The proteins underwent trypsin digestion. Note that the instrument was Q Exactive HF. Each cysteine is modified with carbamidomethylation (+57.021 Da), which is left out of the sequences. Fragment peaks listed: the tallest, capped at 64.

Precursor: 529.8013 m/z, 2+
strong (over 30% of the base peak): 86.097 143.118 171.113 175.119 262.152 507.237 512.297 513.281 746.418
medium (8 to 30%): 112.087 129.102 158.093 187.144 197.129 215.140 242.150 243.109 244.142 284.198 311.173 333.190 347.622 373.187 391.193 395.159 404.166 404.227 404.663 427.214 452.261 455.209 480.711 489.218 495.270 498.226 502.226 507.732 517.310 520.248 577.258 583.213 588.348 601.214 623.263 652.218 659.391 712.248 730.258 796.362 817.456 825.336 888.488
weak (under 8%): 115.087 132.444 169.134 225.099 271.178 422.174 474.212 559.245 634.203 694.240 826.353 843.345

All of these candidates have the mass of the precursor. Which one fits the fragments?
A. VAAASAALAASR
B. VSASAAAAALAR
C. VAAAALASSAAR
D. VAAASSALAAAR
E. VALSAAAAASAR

Option A: VAAASAALAASR.

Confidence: 0.99
Peak identities: a2 at 143.118, imm(L/I) at 86.097, b2 at 171.113, y2 at 262.152, y1 at 175.119, y8 at 746.418, b3 at 242.150, y10 at 888.488, y6 at 588.348, y9 at 817.456, y7 at 659.391, y2-H2O at 244.142, y5 at 517.310, y4 at 404.227, y1-NH3 at 158.093, y3 at 333.190, imm(R-NH3) at 112.087